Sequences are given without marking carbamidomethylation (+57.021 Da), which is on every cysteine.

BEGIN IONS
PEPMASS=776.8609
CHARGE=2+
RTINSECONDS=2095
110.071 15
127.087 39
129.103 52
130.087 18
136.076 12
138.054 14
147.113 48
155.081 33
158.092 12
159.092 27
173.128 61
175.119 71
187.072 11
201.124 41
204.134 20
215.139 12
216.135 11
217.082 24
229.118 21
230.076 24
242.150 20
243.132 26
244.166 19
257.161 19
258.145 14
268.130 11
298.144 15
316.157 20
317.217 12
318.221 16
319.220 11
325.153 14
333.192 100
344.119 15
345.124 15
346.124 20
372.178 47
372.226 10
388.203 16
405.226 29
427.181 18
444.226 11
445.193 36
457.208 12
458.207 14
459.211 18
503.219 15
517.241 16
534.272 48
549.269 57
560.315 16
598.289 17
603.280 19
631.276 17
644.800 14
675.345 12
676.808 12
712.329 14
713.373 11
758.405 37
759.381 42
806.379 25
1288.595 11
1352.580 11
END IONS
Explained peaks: y1 at 147.113, y4 at 560.315, y5 at 675.345, y6 at 806.379, y11 at 1352.580, y11++ at 676.808, b2 at 201.124, y1-H2O at 129.103, y1-NH3 at 130.087, y7-H2O++ at 444.226, y11-CH4SO at 1288.595, y11-CH4SO++ at 644.800, a2 at 173.128, a3 at 244.166
First choice: TVADM[+15.9949]NVMDEQRK [90%]
Chemical formula: C61H105N19O24S2 | Theoretical neutral mass: 1551.7021 Da | Precursor mass error: +3.3 ppm | Intensity explained: 23% | Cleavages seen: 5 of 12 | Neutral mass: 1551.707 Da

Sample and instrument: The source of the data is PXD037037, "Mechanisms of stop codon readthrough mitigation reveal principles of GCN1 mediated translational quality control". The study covers Caenorhabditis elegans and Homo sapiens. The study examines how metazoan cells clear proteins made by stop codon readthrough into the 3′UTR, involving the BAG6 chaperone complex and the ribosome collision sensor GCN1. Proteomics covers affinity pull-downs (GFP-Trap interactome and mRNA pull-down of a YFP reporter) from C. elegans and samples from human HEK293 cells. Peptides were produced with trypsin as the protease. The instrument was Q Exactive HF, and the fragmentation method was HCD.